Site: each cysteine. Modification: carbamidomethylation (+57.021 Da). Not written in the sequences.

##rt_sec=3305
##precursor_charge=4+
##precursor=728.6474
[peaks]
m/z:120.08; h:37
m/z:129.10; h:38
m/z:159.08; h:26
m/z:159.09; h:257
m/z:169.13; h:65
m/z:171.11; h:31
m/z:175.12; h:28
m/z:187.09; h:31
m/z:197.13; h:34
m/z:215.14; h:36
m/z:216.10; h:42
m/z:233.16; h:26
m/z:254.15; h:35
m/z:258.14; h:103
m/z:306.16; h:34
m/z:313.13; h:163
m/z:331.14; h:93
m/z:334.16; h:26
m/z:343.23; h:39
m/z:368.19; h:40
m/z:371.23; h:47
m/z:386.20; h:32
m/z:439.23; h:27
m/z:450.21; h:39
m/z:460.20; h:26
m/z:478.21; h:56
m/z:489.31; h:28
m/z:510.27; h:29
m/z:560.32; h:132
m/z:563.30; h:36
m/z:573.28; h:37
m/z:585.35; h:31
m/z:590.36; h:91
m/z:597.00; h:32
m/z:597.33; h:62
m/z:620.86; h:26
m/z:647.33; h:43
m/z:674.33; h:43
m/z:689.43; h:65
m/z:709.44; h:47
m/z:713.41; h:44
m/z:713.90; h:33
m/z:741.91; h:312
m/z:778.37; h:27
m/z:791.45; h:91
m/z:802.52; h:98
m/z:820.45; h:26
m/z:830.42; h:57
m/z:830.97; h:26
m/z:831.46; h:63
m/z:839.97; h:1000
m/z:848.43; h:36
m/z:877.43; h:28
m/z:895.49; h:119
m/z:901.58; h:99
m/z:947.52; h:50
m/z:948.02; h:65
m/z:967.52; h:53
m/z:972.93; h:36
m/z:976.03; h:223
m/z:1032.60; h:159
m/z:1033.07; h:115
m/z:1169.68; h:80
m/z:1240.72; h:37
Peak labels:
120.08 immonium F
159.08 internal TG
159.09 immonium W
169.13 internal PV-CO
171.11 internal LG
175.12 y(1)
197.13 internal PV
215.14 internal LT
216.10 internal SQ
254.15 internal PVG
258.14 internal TGV
306.16 internal WF-CO
313.13 b(3)-H2O
331.14 b(3)
334.16 internal WF
371.23 internal LTGV
386.20 internal LGSQ
450.21 a(4)
460.20 b(4)-H2O
478.21 b(4)
489.31 y(4)
510.27 internal PVGGQA
560.32 y(16)^3+
573.28 b(5)-H2O
585.35 y(10)^2+
590.36 y(5)
620.86 y(11)^2+
674.33 b(6)-H2O
689.43 y(6)
713.41 y(13)^2+
741.91 y(14)^2+
791.45 y(15)^2+
802.52 y(7)
830.42 b(8)-H2O
830.97 y(16)-H2O^2+
831.46 y(16)-NH3^2+
839.97 y(16)^2+
848.43 b(8)
895.49 y(17)-NH3^2+
901.58 y(8)
947.52 y(18)^2+
948.02 y(18)^2+ isotope
967.52 y(19)-NH3^2+
976.03 y(19)^2+
1169.68 y(10)
1240.72 y(11)
Candidates, best first:
* GSWFLTGVLGSQPVGGQAHMVLVTKVSR (confident, 99%)
Modifications: none
Molecular formula: C131H211N37O36S
Monoisotopic mass: 2910.5538 Da
Observed mass: 2910.560 Da

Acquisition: In terms of species, the sample is from Homo sapiens. Proteolytic enzyme: trypsin. Which fragmentation method? HCD.